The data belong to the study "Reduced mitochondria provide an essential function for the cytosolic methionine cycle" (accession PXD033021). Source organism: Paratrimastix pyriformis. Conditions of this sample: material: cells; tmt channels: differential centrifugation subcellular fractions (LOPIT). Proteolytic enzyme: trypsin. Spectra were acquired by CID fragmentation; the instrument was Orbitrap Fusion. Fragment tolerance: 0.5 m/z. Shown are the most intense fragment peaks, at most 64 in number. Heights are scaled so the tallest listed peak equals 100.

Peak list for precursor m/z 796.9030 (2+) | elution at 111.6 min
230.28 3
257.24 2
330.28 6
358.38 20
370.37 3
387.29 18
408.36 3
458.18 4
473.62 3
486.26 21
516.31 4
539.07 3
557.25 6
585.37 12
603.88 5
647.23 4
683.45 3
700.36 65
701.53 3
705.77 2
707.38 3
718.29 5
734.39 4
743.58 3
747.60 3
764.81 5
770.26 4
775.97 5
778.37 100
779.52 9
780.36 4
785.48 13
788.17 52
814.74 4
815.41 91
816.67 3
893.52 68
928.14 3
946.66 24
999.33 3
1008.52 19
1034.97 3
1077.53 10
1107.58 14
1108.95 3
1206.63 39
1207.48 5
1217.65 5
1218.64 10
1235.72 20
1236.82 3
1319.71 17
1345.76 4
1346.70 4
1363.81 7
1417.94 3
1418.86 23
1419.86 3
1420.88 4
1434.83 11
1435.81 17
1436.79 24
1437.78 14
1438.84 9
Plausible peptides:
1) (tmt)-QQVDDMMELVR, 99%
Elemental formula: C63[13C]4H114N17[15N]O22S2
Calculated monoisotopic mass: 1591.7901 Da
Error: +0.8 ppm
Intensity explained: 77%
Backbone bonds with an ion: 10 of 10
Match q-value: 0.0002
From protein: Kinesin motor domain-containing protein (PAPYR_3106, A0ABQ8UPU2)
Residues: 229-239
Protein's organism: Paratrimastix pyriformis
Annotation:
- y3+ +LVR, 387.29
- y4+ +E, 516.31
- y6+ +MM, 778.37
- y7+ +D, 893.52
- y8+ +D, 1008.52
- y9+ +V, 1107.58
- y10+ +Q, 1235.72
- b1+ +(tmt)-Q, 358.38
- b2+ +Q, 486.26
- b3+ +V, 585.37
- b4+ +D, 700.36
- b5+ +D, 815.41
- b6+ +M, 946.66
- b7+ +M, 1077.53
- b8+ +E, 1206.63
- b9+ +L, 1319.71
- b10+ +V, 1418.86
- y2-NH3+, 257.24
- y3-NH3+, 370.37
- y10-H2O+, 1217.65
- y10-NH3+, 1218.64
- b4-NH3+, 683.45
- a1+, 330.28
- prec-H2O++, 788.17
- b4+ isotope, 701.53
- y6+ isotope, 779.52
- b8+ isotope, 1207.48
- y10+ isotope, 1236.82
- b10+ isotope, 1419.86